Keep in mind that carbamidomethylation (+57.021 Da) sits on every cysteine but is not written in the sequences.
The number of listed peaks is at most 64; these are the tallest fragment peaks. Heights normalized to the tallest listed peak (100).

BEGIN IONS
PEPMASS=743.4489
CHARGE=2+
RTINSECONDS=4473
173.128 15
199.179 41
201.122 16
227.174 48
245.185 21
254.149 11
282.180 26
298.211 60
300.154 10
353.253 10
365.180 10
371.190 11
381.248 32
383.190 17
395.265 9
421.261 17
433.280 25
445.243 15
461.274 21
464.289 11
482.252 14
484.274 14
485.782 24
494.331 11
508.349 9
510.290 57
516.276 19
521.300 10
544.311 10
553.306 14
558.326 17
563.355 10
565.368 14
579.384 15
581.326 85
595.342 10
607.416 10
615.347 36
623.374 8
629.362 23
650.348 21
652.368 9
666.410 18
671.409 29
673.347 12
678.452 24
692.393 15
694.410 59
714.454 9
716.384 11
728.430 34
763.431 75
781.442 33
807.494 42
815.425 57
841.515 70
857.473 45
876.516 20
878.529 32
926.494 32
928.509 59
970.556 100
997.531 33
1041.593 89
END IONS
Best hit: LIAYPIAVEALSLI
Posterior probability: 0.99
Modified residues: none | Monoisotopic mass: 1484.8854 Da | Mass error: -1.5 ppm | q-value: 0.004 | From protein: Maltose/maltodextrin-binding periplasmic protein (malE, P0AEX9) | Residues: 129-142 | Taxon: Escherichia coli | Neutral mass: 1484.883 Da | Stretches of unproven order: A7-V8, L11-S12
Interpreted peaks: 245.185 -> y2 | 227.174 -> b2 | 298.211 -> b3 | 461.274 -> b4 | 558.326 -> b5 | 671.409 -> b6 | 841.515 -> b8 | 970.556 -> b9 | 1041.593 -> b10 | 199.179 -> a2 | 433.280 -> a4 | 282.180 -> int(PIA) | 300.154 -> int(AVE) | 371.190 -> int(AVEA) | 381.248 -> int(PIAV) | 445.243 -> int(IAYP) | 510.290 -> int(PIAVE) | 581.326 -> int(PIAVEA)

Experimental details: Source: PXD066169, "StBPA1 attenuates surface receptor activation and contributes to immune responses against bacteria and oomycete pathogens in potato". Organism: Solanum tuberosum. Sample conditions: material: recombinant protein (GST-StBPA) in vitro kinase reaction; treatment: MBP-StBAK1 kinase domain. For digestion, trypsin was used. Recorded on Q Exactive.